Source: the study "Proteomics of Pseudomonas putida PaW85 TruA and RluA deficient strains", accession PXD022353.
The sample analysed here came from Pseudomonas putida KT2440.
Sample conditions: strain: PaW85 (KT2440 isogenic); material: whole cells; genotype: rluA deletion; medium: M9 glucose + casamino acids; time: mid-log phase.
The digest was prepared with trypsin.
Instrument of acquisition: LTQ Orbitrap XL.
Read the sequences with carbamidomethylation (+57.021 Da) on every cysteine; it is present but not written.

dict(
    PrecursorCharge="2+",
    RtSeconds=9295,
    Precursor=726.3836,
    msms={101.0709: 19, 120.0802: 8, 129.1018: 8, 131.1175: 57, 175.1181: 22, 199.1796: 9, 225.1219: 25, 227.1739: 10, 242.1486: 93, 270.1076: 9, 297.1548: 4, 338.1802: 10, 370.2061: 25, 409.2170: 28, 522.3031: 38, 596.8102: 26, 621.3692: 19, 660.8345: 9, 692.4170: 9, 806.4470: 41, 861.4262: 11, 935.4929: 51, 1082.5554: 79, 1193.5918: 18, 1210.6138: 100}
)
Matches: {"LQQFENAVLAYR": "near certain"}
Calculated mass: 1450.7569 Da
Precursor error: -2.9 ppm
Matched intensity: 84%
Cleavages seen: 9 of 11
Protein's organism: Pseudomonas putida
Measured neutral mass: 1450.753 Da
Order not fixed by the main ion series: L1-Q2, N6-A7
Identified fragments:
  1210.61 y(10)
  242.15 b(2)
  1082.56 y(9)
  935.49 y(8)
  806.45 y(7)
  522.30 y(4)
  409.22 y(3)
  596.81 y(10)-H2O++
  225.12 b(2)-NH3
  370.21 b(3)
  175.12 y(1)
  101.07 imm. Q
  621.37 y(5)
  1193.59 y(10)-NH3
  338.18 y(2)
  660.83 y(11)-H2O++
  120.08 imm. F